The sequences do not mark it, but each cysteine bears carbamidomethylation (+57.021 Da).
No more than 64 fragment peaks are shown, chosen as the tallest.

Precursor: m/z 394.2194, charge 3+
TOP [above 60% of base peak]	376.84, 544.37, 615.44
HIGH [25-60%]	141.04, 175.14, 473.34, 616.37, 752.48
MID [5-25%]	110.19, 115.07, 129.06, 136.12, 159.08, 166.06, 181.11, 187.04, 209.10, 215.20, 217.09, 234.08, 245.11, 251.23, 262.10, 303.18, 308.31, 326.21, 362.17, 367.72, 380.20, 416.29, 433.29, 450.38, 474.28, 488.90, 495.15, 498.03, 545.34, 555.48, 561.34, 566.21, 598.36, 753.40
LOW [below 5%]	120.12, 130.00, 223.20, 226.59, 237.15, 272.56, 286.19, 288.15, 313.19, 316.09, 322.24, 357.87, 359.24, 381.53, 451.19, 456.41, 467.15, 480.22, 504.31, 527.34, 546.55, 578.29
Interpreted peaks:
- 615.44: y6
- 376.84: y7^2
- 544.37: y5
- 175.14: y1
- 752.48: y7
- 616.37: y6 isotope
- 473.34: y4
- 159.08: a2
- 488.90: y9-H2O^2
- 433.29: y8^2
- 110.19: imm H
- 187.04: b2
- 545.34: y5 isotope
- 555.48: y10^2
- 753.40: y7 isotope
- 308.31: y6^2
- 474.28: y4 isotope
- 303.18: y2
- 566.21: b5
- 416.29: y3
- 286.19: y2-NH3
- 316.09: b3
- 288.15: a3
Best hit: ADEIHAAGLKR (confidence 99%)
Monoisotopic mass: 1179.6360 Da
Share of listed intensity explained: 63%
Observed mass: 1179.636 Da
Residues the ladder does not order: none

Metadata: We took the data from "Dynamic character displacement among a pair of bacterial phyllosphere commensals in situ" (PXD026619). Species in the dataset: Rhizobium sp. Leaf68 and Sphingomonas sp. Leaf257. Peptides were produced with trypsin as the protease. Precursors were fragmented using HCD; instrument: Orbitrap Fusion. Fragments were measured at unit resolution, so match them within 0.5 m/z.